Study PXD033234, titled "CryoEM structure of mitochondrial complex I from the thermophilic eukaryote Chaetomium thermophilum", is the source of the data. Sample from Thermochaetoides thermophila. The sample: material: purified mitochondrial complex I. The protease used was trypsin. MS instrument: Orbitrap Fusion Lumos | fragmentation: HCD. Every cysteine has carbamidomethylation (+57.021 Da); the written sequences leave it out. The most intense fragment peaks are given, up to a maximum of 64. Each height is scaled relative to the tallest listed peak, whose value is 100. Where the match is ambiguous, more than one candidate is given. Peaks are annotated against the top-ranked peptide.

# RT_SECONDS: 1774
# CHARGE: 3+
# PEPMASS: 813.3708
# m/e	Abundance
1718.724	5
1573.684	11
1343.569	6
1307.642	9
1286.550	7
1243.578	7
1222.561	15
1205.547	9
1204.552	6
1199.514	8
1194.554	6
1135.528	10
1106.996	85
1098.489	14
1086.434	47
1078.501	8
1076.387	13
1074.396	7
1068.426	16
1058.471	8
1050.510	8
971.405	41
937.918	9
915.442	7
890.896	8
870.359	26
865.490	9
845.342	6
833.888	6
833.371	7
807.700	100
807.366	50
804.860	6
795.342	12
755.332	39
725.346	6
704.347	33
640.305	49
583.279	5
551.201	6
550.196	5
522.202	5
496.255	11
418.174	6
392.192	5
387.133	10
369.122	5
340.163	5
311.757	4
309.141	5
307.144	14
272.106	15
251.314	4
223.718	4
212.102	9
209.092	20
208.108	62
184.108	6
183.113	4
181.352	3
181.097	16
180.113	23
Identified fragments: {"496.255": "y4", "583.279": "y5 +S", "640.305": "y6 +G", "755.332": "y7 +D", "870.359": "y8 +D", "971.405": "y9 +T", "1086.434": "y10 +D", "1199.514": "y11 +L", "1286.550": "y12 +S", "1343.569": "y13 +G", "1058.471": "y20^2", "1106.996": "y21^2 +P", "392.192": "y3-17", "1068.426": "y10-18", "1098.489": "y21-17^2", "208.108": "b2-18", "209.092": "b2-17", "704.347": "b6-17", "915.442": "b9-17", "1078.501": "b10-17", "1135.528": "b11-17", "1222.561": "b12-17", "725.346": "b14-18^2", "890.896": "b17-18^2", "807.366": "precursor-18^3", "807.700": "precursor-17^3", "184.108": "int PN-28", "212.102": "int PN", "340.163": "int PNQ"}
Call: QPPNQRPGGYGSLDTDDGSSFSR
Match confidence: 0.99
Modifications: none; Formula: C101H152N32O39; Monoisotopic mass: 2437.0894 Da; Error: +0.5 ppm; Bonds covered: 12 of 22; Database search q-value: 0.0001; Protein match: t-SNARE coiled-coil homology domain-containing protein (CTHT_0060980, G0SF67); Position in protein: 102-124; Measured neutral mass: 2437.091 Da; Residues the ladder does not order: Q1-P2, N4-Y10, S20-R23